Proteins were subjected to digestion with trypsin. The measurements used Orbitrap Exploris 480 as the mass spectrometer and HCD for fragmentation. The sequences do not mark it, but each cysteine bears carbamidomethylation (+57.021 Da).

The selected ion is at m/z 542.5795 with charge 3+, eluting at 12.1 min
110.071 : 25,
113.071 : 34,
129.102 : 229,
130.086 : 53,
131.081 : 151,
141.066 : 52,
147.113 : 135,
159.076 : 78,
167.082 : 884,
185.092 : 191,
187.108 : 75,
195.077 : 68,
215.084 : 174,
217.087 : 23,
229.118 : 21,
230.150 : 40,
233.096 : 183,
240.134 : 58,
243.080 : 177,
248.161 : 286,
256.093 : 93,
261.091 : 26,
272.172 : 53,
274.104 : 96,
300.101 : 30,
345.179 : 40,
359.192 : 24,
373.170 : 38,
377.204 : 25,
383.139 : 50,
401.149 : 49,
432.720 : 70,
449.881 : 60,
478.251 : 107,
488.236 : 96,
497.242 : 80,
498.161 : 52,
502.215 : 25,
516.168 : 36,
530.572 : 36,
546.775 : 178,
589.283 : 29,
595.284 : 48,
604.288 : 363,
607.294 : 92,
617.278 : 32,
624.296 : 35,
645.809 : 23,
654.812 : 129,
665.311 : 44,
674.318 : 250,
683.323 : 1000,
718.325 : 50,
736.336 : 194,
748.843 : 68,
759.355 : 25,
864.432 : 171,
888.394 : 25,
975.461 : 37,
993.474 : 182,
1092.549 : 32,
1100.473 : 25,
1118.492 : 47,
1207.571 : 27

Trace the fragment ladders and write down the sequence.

Precursor (3+) at m/z 542.5795: neutral mass 1624.717 Da.

y series | from C-terminus | start H2O + H+ (19.018):
y1 147.113: +128.095 = K
y2 248.161: +101.048 = T
y3 377.204: +129.043 = E
y4 478.251: +101.047 = T
y5 607.294: +129.043 = E
y6 736.336: +129.042 = E
y7 864.432: +128.096 = K
y8 993.474: +129.042 = E
y9 1092.549: +99.075 = V
y10 1207.571: +115.022 = D
Intact peptide (MH+) less the final y ion: 418.15 = a gap that this step does not resolve

Partial sequence: [418.15 Da]DVEKEETETK.

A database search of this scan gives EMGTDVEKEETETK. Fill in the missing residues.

418.15: EMGT, 418.152 by calculation
Whole peptide: calculated 1624.714 Da, measured 1624.717.

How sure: near certain
Peak identities:
  129.102 y1-H2O
  130.086 y1-NH3
  131.081 int(GT-CO)
  141.066 int(GT-H2O)
  147.113 y1
  159.076 int(GT)
  229.118 int(VE)
  230.150 y2-H2O
  233.096 a2
  243.080 b2-H2O
  248.161 y2
  256.093 int(GTD-H2O)
  261.091 b2
  274.104 int(GTD)
  300.101 b3-H2O
  359.192 y3-H2O
  373.170 int(GTDV)
  377.204 y3
  401.149 b4-H2O
  432.720 y7 2+
  478.251 y4
  488.236 y8-H2O 2+
  497.242 y8 2+
  546.775 y9 2+
  589.283 y5-H2O
  595.284 y10-H2O 2+
  604.288 y10 2+
  607.294 y5
  645.809 y11-H2O 2+
  654.812 y11 2+
  674.318 y12-H2O 2+
  683.323 y12 2+
  718.325 y6-H2O
  736.336 y6
  748.843 y13 2+
  864.432 y7
  975.461 y8-H2O
  993.474 y8
  1092.549 y9
  1207.571 y10